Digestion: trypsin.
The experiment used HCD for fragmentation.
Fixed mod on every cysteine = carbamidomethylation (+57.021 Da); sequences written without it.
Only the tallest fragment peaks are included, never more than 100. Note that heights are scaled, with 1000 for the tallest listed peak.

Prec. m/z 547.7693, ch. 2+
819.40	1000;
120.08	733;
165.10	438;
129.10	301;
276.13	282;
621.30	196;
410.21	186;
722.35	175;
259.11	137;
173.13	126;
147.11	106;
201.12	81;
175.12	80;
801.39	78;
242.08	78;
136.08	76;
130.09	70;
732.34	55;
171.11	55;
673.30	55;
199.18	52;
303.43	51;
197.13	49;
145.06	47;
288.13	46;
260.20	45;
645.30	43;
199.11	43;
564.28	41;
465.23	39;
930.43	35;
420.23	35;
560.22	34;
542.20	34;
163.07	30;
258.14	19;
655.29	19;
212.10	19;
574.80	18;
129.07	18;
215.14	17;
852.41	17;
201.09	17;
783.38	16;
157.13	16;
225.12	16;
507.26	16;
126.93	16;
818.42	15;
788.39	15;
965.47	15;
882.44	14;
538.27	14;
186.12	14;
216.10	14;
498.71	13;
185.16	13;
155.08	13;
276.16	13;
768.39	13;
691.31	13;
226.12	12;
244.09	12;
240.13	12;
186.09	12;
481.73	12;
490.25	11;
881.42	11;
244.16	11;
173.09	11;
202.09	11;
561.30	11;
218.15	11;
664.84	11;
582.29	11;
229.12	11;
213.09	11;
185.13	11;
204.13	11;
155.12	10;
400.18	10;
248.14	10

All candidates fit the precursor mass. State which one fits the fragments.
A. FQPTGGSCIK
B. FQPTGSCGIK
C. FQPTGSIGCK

A
Per candidate, the matched b and y ions number 10 for A, 8 for B and 8 for C.

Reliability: very strong
Peak labels: 147.11 [y1]; 260.20 [y2]; 420.23 [y3]; 507.26 [y4]; 564.28 [y5]; 621.30 [y6]; 722.35 [y7]; 819.40 [y8]; 410.21 [y8^2+]; 276.13 [b2]; 129.10 [y1-18]; 130.09 [y1-17]; 801.39 [y8-18]; 930.43 [y9-17]; 465.23 [y9-18^2+]; 259.11 [b2-17]; 248.14 [a2]; 145.06 [internal-GS]; 171.11 [internal-PT-28]; 199.11 [internal-PT]; 216.10 [internal-TGG]; 226.12 [internal-QP]; 400.18 [internal-PTGGS]; 560.22 [internal-PTGGSC]; 120.08 [Imm-F]